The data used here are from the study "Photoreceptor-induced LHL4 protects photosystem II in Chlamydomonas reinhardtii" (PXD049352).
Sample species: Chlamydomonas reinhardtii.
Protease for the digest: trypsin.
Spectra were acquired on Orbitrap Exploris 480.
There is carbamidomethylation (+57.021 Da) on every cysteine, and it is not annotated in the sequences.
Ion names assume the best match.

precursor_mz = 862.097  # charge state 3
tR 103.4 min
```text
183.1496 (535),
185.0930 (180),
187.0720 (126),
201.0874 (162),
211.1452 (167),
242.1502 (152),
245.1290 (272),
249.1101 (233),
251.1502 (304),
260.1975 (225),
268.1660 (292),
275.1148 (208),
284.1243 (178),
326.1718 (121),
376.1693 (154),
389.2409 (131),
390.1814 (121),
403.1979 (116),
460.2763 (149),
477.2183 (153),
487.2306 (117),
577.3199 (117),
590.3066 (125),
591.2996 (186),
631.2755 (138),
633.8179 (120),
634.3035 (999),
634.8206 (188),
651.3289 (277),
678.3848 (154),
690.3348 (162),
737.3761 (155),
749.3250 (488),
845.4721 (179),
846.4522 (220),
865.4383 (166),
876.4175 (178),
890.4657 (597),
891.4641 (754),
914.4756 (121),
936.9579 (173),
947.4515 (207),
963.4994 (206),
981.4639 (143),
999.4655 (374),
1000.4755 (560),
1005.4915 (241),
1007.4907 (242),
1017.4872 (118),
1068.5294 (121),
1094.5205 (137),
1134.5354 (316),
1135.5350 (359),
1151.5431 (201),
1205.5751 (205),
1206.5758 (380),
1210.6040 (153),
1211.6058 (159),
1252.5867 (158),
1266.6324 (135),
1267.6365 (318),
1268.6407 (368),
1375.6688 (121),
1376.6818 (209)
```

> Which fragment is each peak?
internal GLA at 242.1502, b(2) at 251.1502, y(2) at 260.1975, internal PLG at 268.1660, internal PDA at 284.1243, internal DPL at 326.1718, y(3) at 389.2409, internal GGQF at 390.1814, y(4) at 460.2763, internal PGGQF at 487.2306, b(6) at 590.3066, internal PDAFAE at 631.2755, b(12) 2+ at 633.8179, internal PGGQFF at 634.3035, y(6) at 678.3848, b(7) at 737.3761, y(8) at 890.4657, b(9)-H2O at 981.4639, b(9) at 999.4655, y(9) at 1005.4915, y(10) at 1134.5354, y(10) isotope at 1135.5350, y(11) at 1205.5751, b(12) at 1266.6324, y(13) at 1375.6688

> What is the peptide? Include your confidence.
  LHPGGQFFDPLGLAEDPDAFAELK 99%

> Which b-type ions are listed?
b2, b6, b7, b9 and b12.

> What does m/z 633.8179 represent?
m/z 633.8179 is due to b(12) 2+, that is, the first 12 residues (LHPGGQFFDPLG), charge 2+.